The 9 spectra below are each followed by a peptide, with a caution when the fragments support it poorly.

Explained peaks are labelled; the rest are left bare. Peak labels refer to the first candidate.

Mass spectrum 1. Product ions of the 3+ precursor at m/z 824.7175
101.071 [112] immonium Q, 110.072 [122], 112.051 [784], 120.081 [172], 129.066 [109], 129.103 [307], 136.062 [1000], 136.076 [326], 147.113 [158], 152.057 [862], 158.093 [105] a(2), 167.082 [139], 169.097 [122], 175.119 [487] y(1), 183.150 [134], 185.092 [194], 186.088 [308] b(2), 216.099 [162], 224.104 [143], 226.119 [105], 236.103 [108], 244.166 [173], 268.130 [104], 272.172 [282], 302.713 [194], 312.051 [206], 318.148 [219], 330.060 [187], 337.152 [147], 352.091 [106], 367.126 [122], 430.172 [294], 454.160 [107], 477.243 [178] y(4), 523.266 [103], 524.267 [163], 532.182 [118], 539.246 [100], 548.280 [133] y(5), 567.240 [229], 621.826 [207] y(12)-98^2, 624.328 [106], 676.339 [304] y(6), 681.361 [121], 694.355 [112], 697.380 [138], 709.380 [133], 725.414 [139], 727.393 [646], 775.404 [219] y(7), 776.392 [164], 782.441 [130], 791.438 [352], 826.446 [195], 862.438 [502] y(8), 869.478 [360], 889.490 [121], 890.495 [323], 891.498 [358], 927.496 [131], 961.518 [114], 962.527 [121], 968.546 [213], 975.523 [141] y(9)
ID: GQLM(ox)ASAATTPSS(ph)PTISVQASTNR
Conf.: 65%
Lower-ranked matches: GQLM(ox)ASAATT(ph)PSSPTISVQASTNR (5%); GQLM(ox)ASAATTPSSPT(ph)ISVQASTNR (5%); GQLM(ox)ASAATTPS(ph)SPTISVQASTNR (5%)

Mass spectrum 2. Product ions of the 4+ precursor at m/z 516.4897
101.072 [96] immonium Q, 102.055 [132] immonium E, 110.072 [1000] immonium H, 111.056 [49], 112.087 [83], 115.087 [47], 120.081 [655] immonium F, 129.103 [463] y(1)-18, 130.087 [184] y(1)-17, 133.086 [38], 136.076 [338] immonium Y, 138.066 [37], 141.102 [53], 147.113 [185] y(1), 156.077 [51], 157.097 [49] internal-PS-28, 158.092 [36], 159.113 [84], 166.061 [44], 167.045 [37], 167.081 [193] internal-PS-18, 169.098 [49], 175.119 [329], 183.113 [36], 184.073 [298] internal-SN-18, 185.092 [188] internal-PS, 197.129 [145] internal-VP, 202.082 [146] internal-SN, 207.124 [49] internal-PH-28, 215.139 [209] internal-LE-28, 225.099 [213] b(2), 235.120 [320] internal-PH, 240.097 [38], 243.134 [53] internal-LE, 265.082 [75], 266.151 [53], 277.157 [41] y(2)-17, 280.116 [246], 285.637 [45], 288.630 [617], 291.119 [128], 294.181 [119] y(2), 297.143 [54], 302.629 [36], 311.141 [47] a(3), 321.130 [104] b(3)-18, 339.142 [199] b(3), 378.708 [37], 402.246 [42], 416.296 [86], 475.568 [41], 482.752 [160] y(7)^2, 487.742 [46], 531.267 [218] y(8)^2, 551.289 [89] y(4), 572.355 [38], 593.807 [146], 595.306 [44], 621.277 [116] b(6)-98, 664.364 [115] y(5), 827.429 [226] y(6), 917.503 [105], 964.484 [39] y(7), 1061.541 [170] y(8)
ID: HSNVS(ph)NPSVPHYLEQFK
Conf.: 95%

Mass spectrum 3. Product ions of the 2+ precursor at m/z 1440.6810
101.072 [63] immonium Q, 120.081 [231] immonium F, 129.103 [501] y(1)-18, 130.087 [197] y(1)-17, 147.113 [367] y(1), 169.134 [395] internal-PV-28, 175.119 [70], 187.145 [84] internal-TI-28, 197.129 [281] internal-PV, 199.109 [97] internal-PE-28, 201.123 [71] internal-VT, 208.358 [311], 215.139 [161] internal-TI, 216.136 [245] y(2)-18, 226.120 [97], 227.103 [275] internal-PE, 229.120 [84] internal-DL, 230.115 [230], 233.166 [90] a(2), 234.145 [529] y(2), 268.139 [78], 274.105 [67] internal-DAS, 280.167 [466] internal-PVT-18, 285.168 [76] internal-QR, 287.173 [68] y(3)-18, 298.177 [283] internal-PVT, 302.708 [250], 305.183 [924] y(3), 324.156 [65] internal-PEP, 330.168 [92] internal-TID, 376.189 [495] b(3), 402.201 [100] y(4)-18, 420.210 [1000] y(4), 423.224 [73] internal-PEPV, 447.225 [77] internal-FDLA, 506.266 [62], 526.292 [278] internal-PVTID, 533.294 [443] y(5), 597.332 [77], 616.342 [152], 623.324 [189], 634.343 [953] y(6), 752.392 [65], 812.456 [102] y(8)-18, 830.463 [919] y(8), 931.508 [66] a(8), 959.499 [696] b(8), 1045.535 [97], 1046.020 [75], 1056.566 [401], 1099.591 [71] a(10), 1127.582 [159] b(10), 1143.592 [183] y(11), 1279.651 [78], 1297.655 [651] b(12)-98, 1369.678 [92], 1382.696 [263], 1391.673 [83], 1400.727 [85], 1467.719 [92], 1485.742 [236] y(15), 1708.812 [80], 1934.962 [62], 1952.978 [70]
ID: IFDLADQRPATS(ph)PSGTSPEPVTIDASK
Conf.: 70%
Lower-ranked matches: IFDLADQRPAT(ph)SPSGTSPEPVTIDASK (30%)

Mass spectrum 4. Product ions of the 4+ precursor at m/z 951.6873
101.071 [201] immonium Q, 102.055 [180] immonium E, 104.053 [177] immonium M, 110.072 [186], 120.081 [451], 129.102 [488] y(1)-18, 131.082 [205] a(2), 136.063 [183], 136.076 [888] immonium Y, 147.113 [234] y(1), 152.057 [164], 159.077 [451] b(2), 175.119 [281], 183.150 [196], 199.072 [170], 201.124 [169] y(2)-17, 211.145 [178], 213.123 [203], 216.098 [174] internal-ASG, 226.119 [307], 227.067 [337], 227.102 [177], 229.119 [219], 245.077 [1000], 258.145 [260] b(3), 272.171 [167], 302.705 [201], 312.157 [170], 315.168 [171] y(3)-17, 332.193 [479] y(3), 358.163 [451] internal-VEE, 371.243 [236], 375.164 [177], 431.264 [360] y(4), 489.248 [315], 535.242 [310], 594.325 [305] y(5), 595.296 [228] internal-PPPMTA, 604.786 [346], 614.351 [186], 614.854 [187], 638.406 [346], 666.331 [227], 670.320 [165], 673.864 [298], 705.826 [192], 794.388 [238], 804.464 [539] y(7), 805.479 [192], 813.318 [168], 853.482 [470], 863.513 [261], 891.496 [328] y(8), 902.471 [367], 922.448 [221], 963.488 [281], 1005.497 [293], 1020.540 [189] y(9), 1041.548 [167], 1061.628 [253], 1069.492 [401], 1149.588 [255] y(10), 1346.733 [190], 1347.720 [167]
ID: SAVPPPMTAAQQMPPPQS(ph)PEM(ox)ASGAVEESPLYVNAK
Conf.: 40%
Lower-ranked matches: SAVPPPMT(ph)AAQQM(ox)PPPQSPEMASGAVEESPLYVNAK (15%); SAVPPPMT(ph)AAQQMPPPQSPEM(ox)ASGAVEESPLYVNAK (15%); SAVPPPM(ox)T(ph)AAQQMPPPQSPEMASGAVEESPLYVNAK (10%)

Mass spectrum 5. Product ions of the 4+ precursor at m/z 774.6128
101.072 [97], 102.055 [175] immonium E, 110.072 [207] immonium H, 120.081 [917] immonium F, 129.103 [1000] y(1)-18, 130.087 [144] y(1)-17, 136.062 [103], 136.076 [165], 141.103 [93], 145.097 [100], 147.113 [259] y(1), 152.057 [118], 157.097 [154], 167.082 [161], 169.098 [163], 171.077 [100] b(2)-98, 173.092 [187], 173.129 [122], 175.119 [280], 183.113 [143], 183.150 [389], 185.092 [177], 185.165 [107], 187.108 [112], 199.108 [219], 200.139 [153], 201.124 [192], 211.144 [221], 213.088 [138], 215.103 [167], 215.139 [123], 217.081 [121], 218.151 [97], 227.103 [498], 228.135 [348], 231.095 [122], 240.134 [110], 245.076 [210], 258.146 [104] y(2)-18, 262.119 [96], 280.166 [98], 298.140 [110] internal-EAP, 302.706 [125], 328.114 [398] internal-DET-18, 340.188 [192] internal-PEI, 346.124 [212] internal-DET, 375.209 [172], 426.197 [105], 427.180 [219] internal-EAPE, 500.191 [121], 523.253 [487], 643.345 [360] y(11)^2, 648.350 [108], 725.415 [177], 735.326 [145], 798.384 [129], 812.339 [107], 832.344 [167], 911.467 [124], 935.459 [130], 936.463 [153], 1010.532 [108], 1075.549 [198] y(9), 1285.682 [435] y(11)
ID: S(ph)TSSVDAEAPEIVDETVPLSESFHIVEK
Conf.: 30%
Lower-ranked matches: ST(ph)SSVDAEAPEIVDETVPLSESFHIVEK (15%); STSS(ph)VDAEAPEIVDETVPLSESFHIVEK (10%); STS(ph)SVDAEAPEIVDETVPLSESFHIVEK (5%)

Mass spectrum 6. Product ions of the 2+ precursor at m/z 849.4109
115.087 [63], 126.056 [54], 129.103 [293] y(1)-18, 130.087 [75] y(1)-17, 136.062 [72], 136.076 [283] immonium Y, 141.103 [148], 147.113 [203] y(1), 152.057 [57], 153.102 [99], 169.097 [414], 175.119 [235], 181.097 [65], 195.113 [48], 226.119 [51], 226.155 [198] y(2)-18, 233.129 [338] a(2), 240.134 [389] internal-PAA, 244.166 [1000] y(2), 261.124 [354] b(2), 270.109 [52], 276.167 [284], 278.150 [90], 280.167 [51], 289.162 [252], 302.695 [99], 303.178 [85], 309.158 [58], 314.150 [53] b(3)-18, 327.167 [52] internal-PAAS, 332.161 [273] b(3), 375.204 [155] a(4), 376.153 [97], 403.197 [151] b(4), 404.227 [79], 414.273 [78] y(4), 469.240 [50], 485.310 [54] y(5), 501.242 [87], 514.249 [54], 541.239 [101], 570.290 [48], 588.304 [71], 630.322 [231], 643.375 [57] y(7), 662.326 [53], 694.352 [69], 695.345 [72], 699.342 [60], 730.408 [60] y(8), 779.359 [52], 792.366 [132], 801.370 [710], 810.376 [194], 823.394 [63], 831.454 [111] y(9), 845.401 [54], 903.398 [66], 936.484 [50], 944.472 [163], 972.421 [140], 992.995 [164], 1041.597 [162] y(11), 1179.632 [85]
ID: YPAASS(ph)PITSGTAGLPK
Conf.: 80%
Lower-ranked matches: YPAAS(ph)SPITSGTAGLPK (20%)

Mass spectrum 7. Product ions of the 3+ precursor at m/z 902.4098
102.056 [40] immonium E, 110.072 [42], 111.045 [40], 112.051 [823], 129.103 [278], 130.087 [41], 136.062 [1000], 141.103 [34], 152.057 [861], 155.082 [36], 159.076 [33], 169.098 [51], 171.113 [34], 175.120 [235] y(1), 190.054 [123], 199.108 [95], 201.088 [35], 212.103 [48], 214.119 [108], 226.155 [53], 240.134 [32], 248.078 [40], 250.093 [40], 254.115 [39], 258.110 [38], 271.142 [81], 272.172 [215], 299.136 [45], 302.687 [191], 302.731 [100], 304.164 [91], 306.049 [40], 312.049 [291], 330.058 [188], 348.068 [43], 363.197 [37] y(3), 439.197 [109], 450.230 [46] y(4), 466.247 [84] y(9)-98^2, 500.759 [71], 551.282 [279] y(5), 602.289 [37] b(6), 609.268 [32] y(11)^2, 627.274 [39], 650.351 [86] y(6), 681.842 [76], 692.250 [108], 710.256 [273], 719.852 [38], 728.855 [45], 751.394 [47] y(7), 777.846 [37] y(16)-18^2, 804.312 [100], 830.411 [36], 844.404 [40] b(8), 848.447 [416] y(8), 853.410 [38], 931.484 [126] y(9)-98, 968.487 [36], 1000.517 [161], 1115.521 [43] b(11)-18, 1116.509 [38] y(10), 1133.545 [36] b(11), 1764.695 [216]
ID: TKDGAEIETSTPGGSGTST(ph)PTVTSSTR
Conf.: 98%

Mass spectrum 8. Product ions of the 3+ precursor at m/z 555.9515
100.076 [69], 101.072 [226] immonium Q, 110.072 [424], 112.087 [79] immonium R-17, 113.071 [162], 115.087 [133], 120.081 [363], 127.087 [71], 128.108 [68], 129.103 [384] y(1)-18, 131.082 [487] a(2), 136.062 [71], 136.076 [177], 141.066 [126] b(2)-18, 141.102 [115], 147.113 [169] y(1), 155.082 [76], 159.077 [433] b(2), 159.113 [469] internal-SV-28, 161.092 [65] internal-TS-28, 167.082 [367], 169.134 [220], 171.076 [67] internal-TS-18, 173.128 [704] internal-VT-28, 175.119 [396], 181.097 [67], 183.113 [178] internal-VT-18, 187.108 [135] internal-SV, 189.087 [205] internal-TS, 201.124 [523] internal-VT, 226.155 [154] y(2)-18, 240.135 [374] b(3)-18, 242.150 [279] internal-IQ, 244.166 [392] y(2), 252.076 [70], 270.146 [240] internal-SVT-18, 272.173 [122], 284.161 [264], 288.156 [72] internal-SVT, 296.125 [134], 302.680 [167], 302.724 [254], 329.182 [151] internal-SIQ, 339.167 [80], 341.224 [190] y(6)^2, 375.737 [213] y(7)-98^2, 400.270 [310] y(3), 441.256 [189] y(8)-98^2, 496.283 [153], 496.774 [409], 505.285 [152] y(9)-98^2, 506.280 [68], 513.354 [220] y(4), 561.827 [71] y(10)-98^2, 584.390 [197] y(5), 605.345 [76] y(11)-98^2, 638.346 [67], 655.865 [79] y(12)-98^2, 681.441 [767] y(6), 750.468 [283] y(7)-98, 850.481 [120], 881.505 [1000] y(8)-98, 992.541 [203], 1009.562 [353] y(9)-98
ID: ASVTSIQMS(ph)PALRPK
Conf.: 99%

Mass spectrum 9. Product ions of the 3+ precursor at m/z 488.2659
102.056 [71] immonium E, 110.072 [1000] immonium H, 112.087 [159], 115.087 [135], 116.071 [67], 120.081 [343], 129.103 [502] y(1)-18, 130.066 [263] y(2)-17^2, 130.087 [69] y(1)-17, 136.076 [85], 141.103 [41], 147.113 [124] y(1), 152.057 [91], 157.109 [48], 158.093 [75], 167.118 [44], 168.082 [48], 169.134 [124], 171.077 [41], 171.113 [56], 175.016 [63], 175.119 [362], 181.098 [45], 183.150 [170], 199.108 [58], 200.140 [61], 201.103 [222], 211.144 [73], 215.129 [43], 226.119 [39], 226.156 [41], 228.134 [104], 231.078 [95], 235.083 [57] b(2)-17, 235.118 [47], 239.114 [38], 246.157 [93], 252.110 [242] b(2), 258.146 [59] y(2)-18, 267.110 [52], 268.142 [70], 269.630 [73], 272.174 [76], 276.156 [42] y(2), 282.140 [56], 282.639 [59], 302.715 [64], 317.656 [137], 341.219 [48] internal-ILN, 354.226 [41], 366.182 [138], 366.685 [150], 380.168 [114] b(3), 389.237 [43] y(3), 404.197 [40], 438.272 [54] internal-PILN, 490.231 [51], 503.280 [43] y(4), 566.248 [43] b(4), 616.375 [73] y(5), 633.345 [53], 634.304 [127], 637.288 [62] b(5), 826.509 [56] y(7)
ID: NHQWAPILNIEK
Conf.: 99%

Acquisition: Organism(s): Neurospora crassa. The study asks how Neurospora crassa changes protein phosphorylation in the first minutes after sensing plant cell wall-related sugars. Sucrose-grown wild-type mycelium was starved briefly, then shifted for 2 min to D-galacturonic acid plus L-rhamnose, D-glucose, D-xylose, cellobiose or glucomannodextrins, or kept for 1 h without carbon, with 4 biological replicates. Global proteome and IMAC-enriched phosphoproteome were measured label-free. enzyme=trypsin. MS/MS acquired on Q Exactive.